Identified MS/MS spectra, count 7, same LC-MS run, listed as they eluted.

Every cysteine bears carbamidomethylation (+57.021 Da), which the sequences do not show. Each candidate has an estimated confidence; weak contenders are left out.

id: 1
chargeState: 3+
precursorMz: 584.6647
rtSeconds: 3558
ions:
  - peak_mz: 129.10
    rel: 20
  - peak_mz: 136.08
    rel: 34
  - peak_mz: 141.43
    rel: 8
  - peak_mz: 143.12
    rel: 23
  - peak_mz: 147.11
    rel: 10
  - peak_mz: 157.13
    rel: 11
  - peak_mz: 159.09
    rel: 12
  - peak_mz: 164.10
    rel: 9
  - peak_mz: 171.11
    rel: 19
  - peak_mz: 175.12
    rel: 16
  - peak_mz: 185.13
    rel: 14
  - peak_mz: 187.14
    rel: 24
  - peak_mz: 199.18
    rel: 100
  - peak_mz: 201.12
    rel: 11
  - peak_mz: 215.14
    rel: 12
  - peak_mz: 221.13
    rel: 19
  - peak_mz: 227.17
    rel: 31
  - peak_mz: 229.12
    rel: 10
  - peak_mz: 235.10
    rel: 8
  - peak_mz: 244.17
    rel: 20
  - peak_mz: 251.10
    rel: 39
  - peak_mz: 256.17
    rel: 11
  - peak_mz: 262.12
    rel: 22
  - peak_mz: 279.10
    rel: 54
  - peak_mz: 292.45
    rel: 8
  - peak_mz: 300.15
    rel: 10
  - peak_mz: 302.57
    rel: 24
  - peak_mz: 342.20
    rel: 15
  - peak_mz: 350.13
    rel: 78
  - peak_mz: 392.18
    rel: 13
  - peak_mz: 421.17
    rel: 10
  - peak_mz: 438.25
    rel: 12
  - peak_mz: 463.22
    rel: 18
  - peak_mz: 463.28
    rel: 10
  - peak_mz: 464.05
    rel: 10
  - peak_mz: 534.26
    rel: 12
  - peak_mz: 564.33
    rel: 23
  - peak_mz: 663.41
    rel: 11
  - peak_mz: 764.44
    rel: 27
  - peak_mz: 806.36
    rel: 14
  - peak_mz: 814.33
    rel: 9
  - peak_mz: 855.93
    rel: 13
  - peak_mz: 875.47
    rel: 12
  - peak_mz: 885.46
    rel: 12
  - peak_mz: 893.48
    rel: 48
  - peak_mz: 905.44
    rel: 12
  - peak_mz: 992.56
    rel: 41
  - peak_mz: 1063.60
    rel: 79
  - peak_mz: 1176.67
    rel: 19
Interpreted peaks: 147.11 [y1 +K]; 463.28 [y4 +TSK]; 564.33 [y5 +T]; 663.41 [y6 +V]; 764.44 [y7 +T]; 893.48 [y8 +E]; 992.56 [y9 +V]; 1063.60 [y10 +A]; 1176.67 [y11 +I]; 227.17 [b2 +LL]; 342.20 [b3 +D]; 129.10 [y1-H2O]; 875.47 [y8-H2O]; 438.25 [y8-H2O++]; 199.18 [a2]; 143.12 [internal AV-CO]; 157.13 [internal AI-CO]; 171.11 [internal AV]; 185.13 [internal AI]; 201.12 [internal TV]; 229.12 [internal LD]; 235.10 [internal YA]; 251.10 [internal DY-CO]; 256.17 [internal AIA]; 279.10 [internal DY]; 300.15 [internal AVE]; 350.13 [internal DYA]; 392.18 [internal LDY]; 463.22 [internal LDYA]; 136.08 [imm(Y)]
Candidate sequences:
1) LLDYAIAVETVTTSKK | very strong
PTMs: none
Precursor mass error: +0.3 ppm
Source protein: ATP citrate synthase (ASPBRDRAFT_113236, A0A1L9V0Q9)
Protein positions: 548-563
Species: Aspergillus brasiliensis
Order not shown by the fragments: Y4-A5, T13-K15

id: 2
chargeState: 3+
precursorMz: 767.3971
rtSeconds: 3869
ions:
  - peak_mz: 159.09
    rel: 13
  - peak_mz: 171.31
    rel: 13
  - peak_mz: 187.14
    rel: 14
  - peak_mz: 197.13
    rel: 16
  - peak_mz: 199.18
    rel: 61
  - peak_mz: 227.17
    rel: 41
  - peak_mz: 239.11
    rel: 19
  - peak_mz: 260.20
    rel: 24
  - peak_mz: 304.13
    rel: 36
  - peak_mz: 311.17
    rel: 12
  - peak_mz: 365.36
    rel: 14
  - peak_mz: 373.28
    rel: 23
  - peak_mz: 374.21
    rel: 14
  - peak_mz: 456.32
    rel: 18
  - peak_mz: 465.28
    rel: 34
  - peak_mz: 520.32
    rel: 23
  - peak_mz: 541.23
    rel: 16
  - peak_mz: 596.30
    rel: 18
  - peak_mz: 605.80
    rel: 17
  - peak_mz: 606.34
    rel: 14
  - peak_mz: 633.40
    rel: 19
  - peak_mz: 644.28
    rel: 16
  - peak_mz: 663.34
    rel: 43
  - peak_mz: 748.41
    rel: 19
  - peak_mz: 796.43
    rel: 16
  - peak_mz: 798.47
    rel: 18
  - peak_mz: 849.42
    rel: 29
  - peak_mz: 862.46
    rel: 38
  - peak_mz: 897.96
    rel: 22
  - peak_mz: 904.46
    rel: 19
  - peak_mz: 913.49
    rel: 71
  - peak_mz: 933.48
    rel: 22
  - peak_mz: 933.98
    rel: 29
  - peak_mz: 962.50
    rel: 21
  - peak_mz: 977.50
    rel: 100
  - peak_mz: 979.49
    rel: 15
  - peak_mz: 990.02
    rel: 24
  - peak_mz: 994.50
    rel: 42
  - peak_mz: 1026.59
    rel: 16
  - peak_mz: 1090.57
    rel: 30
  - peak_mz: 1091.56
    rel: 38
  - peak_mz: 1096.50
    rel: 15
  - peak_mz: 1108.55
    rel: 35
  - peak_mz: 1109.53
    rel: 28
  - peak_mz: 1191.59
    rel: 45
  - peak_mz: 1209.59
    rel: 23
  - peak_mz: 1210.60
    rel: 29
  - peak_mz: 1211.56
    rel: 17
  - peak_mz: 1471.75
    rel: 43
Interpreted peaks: 663.34 [y7]; 849.42 [y8 +W]; 962.50 [y9 +L]; 1090.57 [y10 +Q]; 1471.75 [y14]; 897.96 [y17++ +SVH]; 933.48 [y18++ +A]; 990.02 [y19++ +L]; 1210.60 [b12]; 605.80 [b12++]; 304.13 [b3-H2O]; 159.09 [imm(W)]; 933.98 [y18++ iso1]
Candidate sequences:
1) GTYLASVHPQGVQLWGGPAFSK | strong
PTMs: none
Precursor mass error: -2.4 ppm
Source protein: Eukaryotic translation initiation factor 3 subunit B (PRT1, A0A1L9UT52)
Protein positions: 206-227
Species: Aspergillus brasiliensis
Order not shown by the fragments: G1-Y3, S6-H8, P9-V12, G16-K22
Another precursor seems to contribute: IITHPNFNGNTLDNDIM[Oxidation]LIK, charge 3, m/z 767.06; its peaks: 227.17 [b2]; 373.28 [y3]; 465.28 [b4]; 862.46 [y7]; 994.50 [b9]; 1209.59 [b11]

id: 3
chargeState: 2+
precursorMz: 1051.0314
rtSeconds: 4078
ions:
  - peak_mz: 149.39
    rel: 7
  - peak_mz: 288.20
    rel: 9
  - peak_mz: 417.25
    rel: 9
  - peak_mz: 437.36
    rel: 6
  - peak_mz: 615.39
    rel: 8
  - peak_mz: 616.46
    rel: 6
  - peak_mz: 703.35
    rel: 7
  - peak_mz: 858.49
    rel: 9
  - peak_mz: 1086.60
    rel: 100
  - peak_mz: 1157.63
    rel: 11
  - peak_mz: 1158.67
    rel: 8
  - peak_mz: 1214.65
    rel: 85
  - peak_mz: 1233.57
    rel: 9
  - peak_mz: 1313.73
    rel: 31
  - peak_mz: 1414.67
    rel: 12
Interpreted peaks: 288.20 [y2 +IR]; 417.25 [y3 +E]; 615.39 [y5 +VV]; 858.49 [y8 +SGV]; 1086.60 [y10 +PM]; 1157.63 [y11 +A]; 1214.65 [y12 +G]; 1313.73 [y13 +V]
Candidate sequences:
1) AELGDSSQVGAPMSGVVVEIR | strong
PTMs: none
Precursor mass error: -1.8 ppm
Source protein: Pyruvate carboxylase (ASPBRDRAFT_127560, A0A1L9UI34)
Protein positions: 1116-1136
Species: Aspergillus brasiliensis
Order not shown by the fragments: A1-Q8, P12-M13, S14-V16, I20-R21

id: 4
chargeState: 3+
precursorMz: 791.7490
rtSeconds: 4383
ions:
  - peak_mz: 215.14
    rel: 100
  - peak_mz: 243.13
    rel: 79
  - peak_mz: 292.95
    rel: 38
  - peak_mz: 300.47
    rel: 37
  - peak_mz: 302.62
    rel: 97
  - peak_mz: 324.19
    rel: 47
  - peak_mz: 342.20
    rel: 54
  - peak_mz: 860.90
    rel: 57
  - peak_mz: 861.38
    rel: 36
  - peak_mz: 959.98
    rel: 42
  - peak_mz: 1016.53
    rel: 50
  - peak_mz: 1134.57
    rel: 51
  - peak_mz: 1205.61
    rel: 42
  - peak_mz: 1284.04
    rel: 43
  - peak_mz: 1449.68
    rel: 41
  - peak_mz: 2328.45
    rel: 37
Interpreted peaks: 1134.57 [y10]; 1205.61 [y11 +A]; 1449.68 [y13 +DE]; 860.90 [y16++ +DGV]; 959.98 [y18++ +VV]; 1016.53 [y19++ +L]; 243.13 [b2 +EL]; 342.20 [b3 +V]; 324.19 [b3-H2O]; 215.14 [a2]
Candidate sequences:
1) ELVLVVDGVDEASCGETALLRK | strong
PTMs: only the fixed ones
Precursor mass error: -0.2 ppm
Source protein: Nephrocystin 3-like N-terminal domain-containing protein (ASPBRDRAFT_211648, A0A1L9U3L0)
Protein positions: 427-448
Species: Aspergillus brasiliensis
Order not shown by the fragments: E1-L2, D7-V9, D10-E11, S13-K22

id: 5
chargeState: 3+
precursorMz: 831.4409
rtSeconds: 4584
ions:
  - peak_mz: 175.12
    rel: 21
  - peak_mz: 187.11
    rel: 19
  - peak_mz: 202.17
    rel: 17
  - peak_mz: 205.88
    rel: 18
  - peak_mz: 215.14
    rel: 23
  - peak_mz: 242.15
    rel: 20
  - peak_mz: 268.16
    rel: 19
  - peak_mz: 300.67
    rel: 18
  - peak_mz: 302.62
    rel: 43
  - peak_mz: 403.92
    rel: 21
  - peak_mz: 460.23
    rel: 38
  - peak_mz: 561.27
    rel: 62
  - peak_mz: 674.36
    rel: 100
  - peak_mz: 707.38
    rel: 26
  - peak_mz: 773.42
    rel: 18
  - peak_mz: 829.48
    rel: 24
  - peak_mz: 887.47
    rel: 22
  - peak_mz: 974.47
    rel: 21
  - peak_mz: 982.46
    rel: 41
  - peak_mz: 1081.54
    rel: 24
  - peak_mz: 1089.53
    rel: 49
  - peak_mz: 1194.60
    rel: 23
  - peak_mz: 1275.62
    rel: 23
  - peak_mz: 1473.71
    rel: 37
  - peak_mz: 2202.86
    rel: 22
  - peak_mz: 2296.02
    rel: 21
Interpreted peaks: 175.12 [y1 +R]; 460.23 [y4 +GNN]; 561.27 [y5 +T]; 674.36 [y6 +L]; 773.42 [y7 +V]; 887.47 [y8 +N]; 1089.53 [y10 +DS]; 1275.62 [y12 +SV]; 1473.71 [y14 +PT]; 829.48 [b8-H2O]; 187.11 [internal SV]; 215.14 [internal LT]
Candidate sequences:
1) FLTTVATLATPTSVDSNVLTGNNR | strong
PTMs: none
Precursor mass error: +3.6 ppm
Source protein: Pentafunctional AROM polypeptide (ASPBRDRAFT_506980, A0A1L9UP61)
Protein positions: 495-518
Species: Aspergillus brasiliensis
Order not shown by the fragments: F1-T10, P11-T12, S13-V14, D15-S16, G21-N23

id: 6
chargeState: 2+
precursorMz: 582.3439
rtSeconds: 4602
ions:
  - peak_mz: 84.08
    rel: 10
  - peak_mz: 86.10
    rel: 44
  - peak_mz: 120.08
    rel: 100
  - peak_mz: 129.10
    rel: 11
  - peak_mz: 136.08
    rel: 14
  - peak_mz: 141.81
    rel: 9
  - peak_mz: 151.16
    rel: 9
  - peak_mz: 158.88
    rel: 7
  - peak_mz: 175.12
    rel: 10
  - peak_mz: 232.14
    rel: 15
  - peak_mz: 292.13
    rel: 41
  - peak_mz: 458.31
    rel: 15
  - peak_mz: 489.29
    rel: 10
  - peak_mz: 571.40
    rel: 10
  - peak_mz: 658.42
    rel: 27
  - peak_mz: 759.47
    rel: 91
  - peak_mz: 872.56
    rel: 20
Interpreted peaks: 175.12 [y1 +R]; 232.14 [y2 +G]; 458.31 [y4 +II]; 571.40 [y5 +L]; 658.42 [y6 +S]; 759.47 [y7 +T]; 872.56 [y8 +I]; 292.13 [b3 +SGF]; 86.10 [imm(L/I)]; 120.08 [imm(F)]
Candidate sequences:
1) SGFITSLIIGR | very strong
PTMs: none
Precursor mass error: +1.9 ppm
Source protein: Very long-chain fatty acid transport protein (ASPBRDRAFT_124474, A0A1L9UMP3)
Protein positions: 798-808
Species: Aspergillus brasiliensis
Order not shown by the fragments: S1-F3

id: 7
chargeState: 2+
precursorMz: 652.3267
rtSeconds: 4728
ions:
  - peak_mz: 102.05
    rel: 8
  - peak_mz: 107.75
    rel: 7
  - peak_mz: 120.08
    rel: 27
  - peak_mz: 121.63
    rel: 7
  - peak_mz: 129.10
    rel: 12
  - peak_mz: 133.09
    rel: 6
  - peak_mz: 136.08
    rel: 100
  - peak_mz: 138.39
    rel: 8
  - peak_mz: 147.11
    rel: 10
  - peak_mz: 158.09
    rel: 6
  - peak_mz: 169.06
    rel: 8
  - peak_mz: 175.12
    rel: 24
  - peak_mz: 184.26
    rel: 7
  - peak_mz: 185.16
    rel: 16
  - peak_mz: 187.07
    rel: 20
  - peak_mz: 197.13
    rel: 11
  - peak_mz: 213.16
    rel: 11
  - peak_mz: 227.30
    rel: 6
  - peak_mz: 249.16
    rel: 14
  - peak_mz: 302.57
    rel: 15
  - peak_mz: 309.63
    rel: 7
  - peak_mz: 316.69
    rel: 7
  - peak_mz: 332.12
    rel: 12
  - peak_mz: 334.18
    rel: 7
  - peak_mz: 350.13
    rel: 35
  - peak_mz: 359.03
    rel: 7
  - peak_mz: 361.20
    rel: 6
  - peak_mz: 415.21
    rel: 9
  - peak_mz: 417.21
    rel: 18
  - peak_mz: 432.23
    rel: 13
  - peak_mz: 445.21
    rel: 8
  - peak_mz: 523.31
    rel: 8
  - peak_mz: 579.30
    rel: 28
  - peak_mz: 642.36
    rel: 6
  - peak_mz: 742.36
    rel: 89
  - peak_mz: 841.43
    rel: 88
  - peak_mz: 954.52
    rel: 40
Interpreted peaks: 175.12 [y1 +R]; 361.20 [y2 +W]; 432.23 [y3 +A]; 579.30 [y4 +F]; 742.36 [y5 +Y]; 841.43 [y6 +V]; 954.52 [y7 +I]; 187.07 [b2 +EG]; 350.13 [b3 +Y]; 158.09 [y1-NH3]; 415.21 [y3-NH3]; 169.06 [b2-H2O]; 332.12 [b3-H2O]; 445.21 [b4-H2O]; 102.05 [a1]; 185.16 [internal IV-CO]; 213.16 [internal IV]; 120.08 [imm(F)]; 136.08 [imm(Y)]
Candidate sequences:
1) EGYIVYFAWR | very strong
PTMs: none
Precursor mass error: -0.7 ppm
Source protein: Cholesterol oxidase (ASPBRDRAFT_204420, A0A1L9URA2)
Protein positions: 359-368
Species: Aspergillus brasiliensis
Order not shown by the fragments: E1-G2

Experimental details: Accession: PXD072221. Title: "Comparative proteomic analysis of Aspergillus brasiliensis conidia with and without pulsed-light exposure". The origin of the sample is Aspergillus brasiliensis CBS 101740. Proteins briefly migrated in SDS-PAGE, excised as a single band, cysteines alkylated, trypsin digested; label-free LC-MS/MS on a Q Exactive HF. Sample conditions: strain: CBS 101740; material: conidia; treatment: untreated control; dose: 0 J/cm2. The digesting enzyme was trypsin. Instrument of acquisition: Q Exactive HF.